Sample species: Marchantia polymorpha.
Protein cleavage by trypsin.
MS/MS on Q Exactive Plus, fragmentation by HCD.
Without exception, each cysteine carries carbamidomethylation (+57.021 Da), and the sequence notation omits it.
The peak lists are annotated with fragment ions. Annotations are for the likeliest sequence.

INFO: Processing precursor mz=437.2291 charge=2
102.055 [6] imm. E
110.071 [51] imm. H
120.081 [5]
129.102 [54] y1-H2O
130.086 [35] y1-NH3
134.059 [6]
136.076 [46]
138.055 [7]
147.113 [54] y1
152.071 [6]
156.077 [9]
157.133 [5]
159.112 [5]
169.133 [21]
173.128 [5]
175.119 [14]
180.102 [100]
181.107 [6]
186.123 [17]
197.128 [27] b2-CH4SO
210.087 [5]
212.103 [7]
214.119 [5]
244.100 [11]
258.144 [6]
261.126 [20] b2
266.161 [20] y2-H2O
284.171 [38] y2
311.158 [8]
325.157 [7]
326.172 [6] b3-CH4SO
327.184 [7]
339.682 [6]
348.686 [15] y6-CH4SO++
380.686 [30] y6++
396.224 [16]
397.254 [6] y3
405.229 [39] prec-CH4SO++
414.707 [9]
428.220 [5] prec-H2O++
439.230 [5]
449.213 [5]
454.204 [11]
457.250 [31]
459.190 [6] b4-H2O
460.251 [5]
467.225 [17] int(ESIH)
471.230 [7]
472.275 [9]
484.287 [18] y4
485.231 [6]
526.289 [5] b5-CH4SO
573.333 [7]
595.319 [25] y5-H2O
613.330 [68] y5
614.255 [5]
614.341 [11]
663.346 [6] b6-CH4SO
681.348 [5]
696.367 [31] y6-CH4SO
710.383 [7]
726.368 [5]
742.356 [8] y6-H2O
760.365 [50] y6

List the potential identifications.
LM(ox)ESIHK
Certainty: 0.99

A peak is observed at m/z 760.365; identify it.
The peak at m/z 760.365 comes from y6, that is, the last 6 residues (MESIHK), charge 1+.

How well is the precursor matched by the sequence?
Referenced to the computed m/z of 437.2286, the error is +1.2 ppm.